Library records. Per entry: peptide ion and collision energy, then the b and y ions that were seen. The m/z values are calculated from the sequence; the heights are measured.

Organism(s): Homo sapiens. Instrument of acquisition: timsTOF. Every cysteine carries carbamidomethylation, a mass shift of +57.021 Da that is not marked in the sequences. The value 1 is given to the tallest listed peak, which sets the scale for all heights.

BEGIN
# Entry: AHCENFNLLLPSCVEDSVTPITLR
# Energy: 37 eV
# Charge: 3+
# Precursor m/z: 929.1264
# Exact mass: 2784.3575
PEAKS
300.197;0.54 y5^2+
389.251;0.37 y3
437.169;0.25 b7^2+
493.711;0.64 b8^2+
502.335;0.20 y4
550.253;0.80 b9^2+
599.388;0.19 y5
606.795;0.47 b10^2+
615.340;0.62 y11^2+
655.322;0.19 b11^2+
695.356;0.56 y12^2+
700.435;0.29 y6
759.288;0.24 b6
778.853;0.41 b13^2+
787.398;1.00 y14^2+
799.504;0.33 y7
828.387;0.28 b14^2+
843.940;0.62 y15^2+
873.331;0.34 b7
886.536;0.37 y8
892.908;0.36 b15^2+
900.482;0.35 y16^2+
986.415;0.16 b8
993.938;0.39 b17^2+
1001.563;0.51 y9
1043.472;0.30 b18^2+
1093.996;0.24 b19^2+
1099.499;0.22 b9
1130.605;0.20 y10
1212.583;0.43 b10
1229.674;0.41 y11
1396.668;0.23 b12
1476.736;0.17 y13
1573.789;0.20 y14
END

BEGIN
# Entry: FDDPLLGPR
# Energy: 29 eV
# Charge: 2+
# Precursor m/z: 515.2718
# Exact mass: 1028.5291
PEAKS
263.103;0.20 b2
272.172;0.11 y2
329.193;0.41 y3
378.130;0.22 b3
442.277;0.24 y4
475.182;0.29 b4
555.361;0.32 y5
588.266;0.11 b5
652.414;1.00 y6
701.350;0.13 b6
758.372;0.11 b7
767.441;0.27 y7
882.468;0.20 y8
END

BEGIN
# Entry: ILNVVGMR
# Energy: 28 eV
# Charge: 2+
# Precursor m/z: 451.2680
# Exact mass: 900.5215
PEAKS
341.218;0.40 b3
363.181;0.56 y3
462.249;0.88 y4
561.318;0.86 y5
675.361;0.72 y6
788.445;1.00 y7
END

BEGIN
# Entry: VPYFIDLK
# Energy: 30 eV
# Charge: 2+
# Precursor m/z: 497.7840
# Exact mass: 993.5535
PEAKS
260.197;0.54 y2
360.192;0.11 b3
375.224;0.26 y3
488.308;0.80 y4
507.260;0.25 b4
635.376;0.65 y5
735.371;0.28 b6
798.440;1.00 y6
895.492;0.49 y7
END

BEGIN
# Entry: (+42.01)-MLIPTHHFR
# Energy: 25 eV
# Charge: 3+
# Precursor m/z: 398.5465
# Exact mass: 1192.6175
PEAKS
298.656;0.62 y4^2+
322.187;0.36 y2
349.180;0.42 y5^2+
397.706;1.00 y6^2+
454.248;0.54 y7^2+
459.246;0.30 y3
596.305;0.32 y4
697.353;0.34 y5
794.406;0.30 y6
END

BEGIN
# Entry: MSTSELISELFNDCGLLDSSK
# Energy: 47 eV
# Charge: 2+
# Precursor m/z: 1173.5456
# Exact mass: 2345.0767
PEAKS
536.202;1.00 b5
549.288;0.45 y5
649.286;0.43 b6
662.372;0.26 y6
719.393;0.48 y7
762.370;0.23 b7
978.445;0.15 b9
994.451;0.42 y9
1091.529;0.22 b10
1108.494;0.81 y10
1255.562;0.35 y11
1368.646;0.19 y12
1584.721;0.19 y14
1697.805;0.19 y15
END

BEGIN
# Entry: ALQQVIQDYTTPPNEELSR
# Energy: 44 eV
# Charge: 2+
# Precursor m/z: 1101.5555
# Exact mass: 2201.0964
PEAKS
262.151;0.43 y2
441.246;1.00 b4
540.314;0.60 b5
633.320;0.60 y5
653.398;0.31 b6
896.484;0.18 b8
941.469;0.81 y8
1042.516;0.40 y9
1059.547;0.24 b9
1143.564;0.64 y10
1160.595;0.31 b10
1261.642;0.21 b11
END

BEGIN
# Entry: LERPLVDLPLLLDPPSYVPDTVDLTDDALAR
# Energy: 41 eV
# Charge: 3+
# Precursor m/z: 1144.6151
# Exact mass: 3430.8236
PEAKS
468.779;0.55 b8^2+
517.306;0.53 b9^2+
630.390;0.59 b11^2+
660.331;0.37 y6
701.346;0.75 y13^2+
744.445;0.53 b13^2+
792.972;0.66 b14^2+
936.551;0.17 b8
966.546;0.32 b17^2+
972.981;0.65 y18^2+
1016.080;0.68 b18^2+
1087.037;1.00 y20^2+
1143.579;0.72 y21^2+
1146.688;0.32 b10
1189.606;0.19 y11
1248.647;0.32 y23^2+
1372.856;0.41 b12
1401.686;0.30 y13
1487.883;0.33 b13
1593.845;0.46 b29^2+
END

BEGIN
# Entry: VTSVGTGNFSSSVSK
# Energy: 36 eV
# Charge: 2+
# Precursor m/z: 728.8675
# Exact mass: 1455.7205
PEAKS
288.155;0.49 b3
387.224;0.53 b4
507.277;0.32 y5
594.309;0.58 y6
741.378;0.50 y7
912.442;0.79 y9
1013.490;0.62 y10
1070.511;1.00 y11
1169.580;0.51 y12
1256.612;0.38 y13
1357.659;0.27 y14
END

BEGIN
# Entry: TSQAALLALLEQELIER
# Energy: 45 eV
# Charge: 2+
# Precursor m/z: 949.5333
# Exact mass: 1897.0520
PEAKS
317.146;0.53 b3
417.246;0.64 y3
459.220;0.51 b5
530.330;0.38 y4
572.304;0.53 b6
659.372;0.70 y5
685.388;0.52 b7
756.425;0.87 b8
787.431;0.44 y6
916.473;0.57 y7
982.593;0.30 b10
1029.557;0.30 y8
1142.642;0.50 y9
1213.679;1.00 y10
1326.763;0.52 y11
1439.847;0.36 y12
1481.821;0.34 b14
1510.884;0.34 y13
END

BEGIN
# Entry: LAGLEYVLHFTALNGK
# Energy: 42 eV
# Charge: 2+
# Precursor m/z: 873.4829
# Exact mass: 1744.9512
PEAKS
242.150;0.84 b3
318.177;0.72 y3
431.261;1.00 y4
484.277;0.49 b5
502.298;0.39 y5
603.346;0.74 y6
647.340;0.51 b6
746.408;0.34 b7
750.414;0.34 y7
887.473;0.61 y8
996.551;0.66 b9
1000.557;0.69 y9
1099.626;0.28 y10
1143.620;0.57 b10
1262.689;0.40 y11
1315.704;0.25 b12
1391.732;0.26 y12
1428.789;0.25 b13
1504.816;0.16 y13
1542.832;0.28 b14
END

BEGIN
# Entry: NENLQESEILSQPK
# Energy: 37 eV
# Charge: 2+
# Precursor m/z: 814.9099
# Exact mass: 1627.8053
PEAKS
244.093;0.55 b2
244.166;0.59 y2
372.224;0.48 y3
572.340;0.51 y5
814.467;1.00 y7
815.353;0.44 b7
1158.600;0.21 y10
1257.596;0.65 b11
END

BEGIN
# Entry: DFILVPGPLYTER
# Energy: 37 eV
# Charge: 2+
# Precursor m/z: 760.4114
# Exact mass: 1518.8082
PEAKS
263.103;0.19 b2
376.187;0.48 b3
405.209;0.08 y3
489.271;0.41 b4
568.273;0.09 y4
588.339;0.13 b5
685.392;0.04 b6
778.409;0.04 y6
835.431;0.10 y7
932.484;1.00 y8
1031.552;0.17 y9
1144.636;0.08 y10
1345.704;0.04 b12
END

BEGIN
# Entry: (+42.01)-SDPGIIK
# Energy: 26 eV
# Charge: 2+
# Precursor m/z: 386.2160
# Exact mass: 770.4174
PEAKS
245.077;0.45 b2
260.197;1.00 y2
342.130;0.36 b3
373.281;0.60 y3
430.302;0.39 y4
527.355;0.42 y5
642.382;0.33 y6
END